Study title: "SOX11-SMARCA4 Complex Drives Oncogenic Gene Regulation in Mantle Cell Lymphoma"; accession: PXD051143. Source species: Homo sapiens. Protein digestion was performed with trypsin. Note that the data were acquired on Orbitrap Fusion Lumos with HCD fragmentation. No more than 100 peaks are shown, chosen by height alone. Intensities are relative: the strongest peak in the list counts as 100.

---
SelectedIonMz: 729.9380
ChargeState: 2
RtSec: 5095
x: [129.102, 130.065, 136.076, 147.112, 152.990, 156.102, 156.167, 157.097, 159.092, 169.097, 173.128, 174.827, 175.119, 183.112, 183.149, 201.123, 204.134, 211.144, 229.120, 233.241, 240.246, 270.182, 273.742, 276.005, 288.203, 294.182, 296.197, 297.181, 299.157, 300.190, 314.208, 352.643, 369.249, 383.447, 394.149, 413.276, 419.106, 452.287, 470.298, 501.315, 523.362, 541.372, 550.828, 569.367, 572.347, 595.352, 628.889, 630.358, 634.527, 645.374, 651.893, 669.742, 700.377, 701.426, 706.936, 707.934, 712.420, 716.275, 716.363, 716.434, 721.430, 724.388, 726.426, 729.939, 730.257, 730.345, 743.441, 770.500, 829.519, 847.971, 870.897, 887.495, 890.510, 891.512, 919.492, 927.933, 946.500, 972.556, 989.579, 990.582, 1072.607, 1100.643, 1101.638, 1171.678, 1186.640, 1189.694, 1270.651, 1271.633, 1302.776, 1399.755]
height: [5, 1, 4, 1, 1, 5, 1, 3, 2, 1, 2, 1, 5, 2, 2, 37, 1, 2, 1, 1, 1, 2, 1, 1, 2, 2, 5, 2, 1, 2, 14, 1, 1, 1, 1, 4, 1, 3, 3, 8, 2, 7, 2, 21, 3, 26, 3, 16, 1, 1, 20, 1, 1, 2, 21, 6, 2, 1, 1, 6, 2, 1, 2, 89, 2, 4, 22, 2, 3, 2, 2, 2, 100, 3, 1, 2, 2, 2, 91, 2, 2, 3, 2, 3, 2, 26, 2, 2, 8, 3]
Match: GVLK[Lactyl]VFLENVIR (moderate, 75%)
Precursor neutral mass: 1457.861 Da
Labelled peaks: a2 = 129.10, b2 = 157.10, y1 = 175.12, b3 = 270.18, y2 = 288.20, internal K[Lactyl]V = 300.19, internal LK[Lactyl] = 314.21, internal VLK[Lactyl] = 413.28, b4-H2O = 452.29, b4 = 470.30, y4 = 501.32, a5 = 541.37, b5 = 569.37, y9^2 = 595.35, y5 = 630.36, y10^2 = 651.89, y11^2 = 701.43, b6 = 716.43, precursor-NH3^2 = 721.43, precursor^2 = 729.94, y6 = 743.44, b7 = 829.52, y7 = 890.51, y7 isotope = 891.51, y8-NH3 = 972.56, y8 = 989.58, y8 isotope = 990.58, b9 = 1072.61, b10 = 1171.68, y9 = 1189.69, y10 = 1302.78